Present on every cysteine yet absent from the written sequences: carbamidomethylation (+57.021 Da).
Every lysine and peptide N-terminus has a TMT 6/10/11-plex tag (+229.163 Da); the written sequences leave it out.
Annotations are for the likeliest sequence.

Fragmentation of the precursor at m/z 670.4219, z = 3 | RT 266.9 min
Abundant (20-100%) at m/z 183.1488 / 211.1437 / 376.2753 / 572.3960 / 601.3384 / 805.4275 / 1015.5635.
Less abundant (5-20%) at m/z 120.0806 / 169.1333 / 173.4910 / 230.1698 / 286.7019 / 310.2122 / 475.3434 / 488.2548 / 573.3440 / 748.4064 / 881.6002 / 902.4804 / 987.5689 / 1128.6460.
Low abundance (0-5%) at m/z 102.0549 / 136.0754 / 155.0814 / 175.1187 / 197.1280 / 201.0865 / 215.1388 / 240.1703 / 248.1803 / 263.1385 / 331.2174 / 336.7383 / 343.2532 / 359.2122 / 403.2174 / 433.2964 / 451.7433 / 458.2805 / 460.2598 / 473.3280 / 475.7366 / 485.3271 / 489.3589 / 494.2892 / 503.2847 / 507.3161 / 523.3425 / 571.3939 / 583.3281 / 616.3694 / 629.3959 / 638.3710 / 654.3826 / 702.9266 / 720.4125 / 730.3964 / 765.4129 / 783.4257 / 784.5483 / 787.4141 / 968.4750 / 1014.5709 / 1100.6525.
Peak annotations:
| m/z | ion |
|---|---|
| 376.2753 | y1 |
| 475.3434 | y2 |
| 572.3960 | y3 |
| 286.7019 | y3^2+ |
| 784.5483 | y5 |
| 881.6002 | y6 |
| 359.2122 | b1 |
| 488.2548 | b2 |
| 601.3384 | b3 |
| 748.4064 | b4 |
| 805.4275 | b5 |
| 902.4804 | b6 |
| 1015.5635 | b7 |
| 1128.6460 | b8 |
| 583.3281 | b3-H2O |
| 730.3964 | b4-H2O |
| 787.4141 | b5-H2O |
| 331.2174 | a1 |
| 460.2598 | a2 |
| 573.3440 | a3 |
| 720.4125 | a4 |
| 987.5689 | a7 |
| 1100.6525 | a8 |
| 155.0814 | int. GP |
| 169.1333 | int. VP-CO |
| 183.1488 | int. PI-CO |
| 197.1280 | int. VP |
| 211.1437 | int. PI |
| 310.2122 | int. PIV |
| 102.0549 | immonium E |
| 120.0806 | immonium F |
| 230.1698 | whole tag |
Peptide: EEIFGPILPIVPVK
ID confidence: 0.99
Mods: only the fixed ones
Chemical formula: C92[13C]8H163N17[15N]2O23
Calculated monoisotopic mass: 2008.2378 Da
Explained intensity: 85%
Backbone bonds with an ion: 12 of 13
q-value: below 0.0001
Measured neutral mass: 2008.244 Da
Stretches of unproven order: I10-V11

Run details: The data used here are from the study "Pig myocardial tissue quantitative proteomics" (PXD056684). The sample derives from Sus scrofa domesticus. Experimental condition: strain: Large White; material: myocardial tissue. The proteins had been digested by trypsin. The instrument in this experiment was Orbitrap Fusion; ions were fragmented by HCD.